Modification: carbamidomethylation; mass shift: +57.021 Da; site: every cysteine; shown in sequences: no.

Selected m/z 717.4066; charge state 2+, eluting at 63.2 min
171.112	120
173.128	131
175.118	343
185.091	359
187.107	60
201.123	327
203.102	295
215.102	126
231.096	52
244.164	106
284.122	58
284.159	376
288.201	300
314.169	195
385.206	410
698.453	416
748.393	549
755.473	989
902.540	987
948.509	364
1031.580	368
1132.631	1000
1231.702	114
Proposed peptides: {"TTVTEFGPILLSR": "very high"}
Modifications: none | Matched intensity: 77% | Bonds covered: 7 of 12 | Observed mass: 1432.799 Da | Residues whose order the peaks leave open: P8-S12
Fragment annotation: 173.128 = TV-CO internal, 175.118 = y1, 185.091 = b2-H2O, 201.123 = TV internal, 203.102 = b2, 231.096 = TE internal, 284.159 = b3-H2O, 385.206 = b4-H2O, 698.453 = y6, 755.473 = y7, 902.540 = y8, 1031.580 = y9, 1132.631 = y10, 1231.702 = y11

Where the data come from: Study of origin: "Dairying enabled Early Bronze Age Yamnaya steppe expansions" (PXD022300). Recorded for this sample: organism: Homo sapiens; material: dental calculus (ancient). Proteolysis was carried out with trypsin. The mass spectrometer used for acquisition was Q Exactive HF.